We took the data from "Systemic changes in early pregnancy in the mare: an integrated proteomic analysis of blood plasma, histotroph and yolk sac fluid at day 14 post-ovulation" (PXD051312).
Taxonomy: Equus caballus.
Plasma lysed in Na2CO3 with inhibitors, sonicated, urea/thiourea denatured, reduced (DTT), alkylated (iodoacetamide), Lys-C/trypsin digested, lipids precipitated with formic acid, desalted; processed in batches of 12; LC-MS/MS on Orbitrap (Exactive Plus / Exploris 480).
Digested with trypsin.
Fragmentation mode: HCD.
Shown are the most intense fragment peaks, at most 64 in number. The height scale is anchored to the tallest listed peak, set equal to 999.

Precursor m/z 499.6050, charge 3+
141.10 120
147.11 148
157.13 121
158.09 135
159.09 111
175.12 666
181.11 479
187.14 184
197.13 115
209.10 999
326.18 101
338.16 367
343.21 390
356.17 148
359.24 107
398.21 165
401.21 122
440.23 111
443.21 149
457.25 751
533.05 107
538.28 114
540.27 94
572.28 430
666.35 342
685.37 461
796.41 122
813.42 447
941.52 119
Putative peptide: HAFSLKQLDNPAR
Chance of being right: 0.99
Alternatives: none found
Formula: C66H105N21O19
Precursor mass error: +2.4 ppm
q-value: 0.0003
Labelled peaks:
  158.09 y1-NH3
  175.12 y1
  181.11 a2
  209.10 b2
  326.18 y3-NH3
  338.16 b3-H2O
  343.21 y3
  356.17 b3
  398.21 b7-NH3^2
  440.23 y4-NH3
  443.21 b4
  457.25 y4
  538.28 b5-H2O
  572.28 y5
  685.37 y6
  813.42 y7
  941.52 y8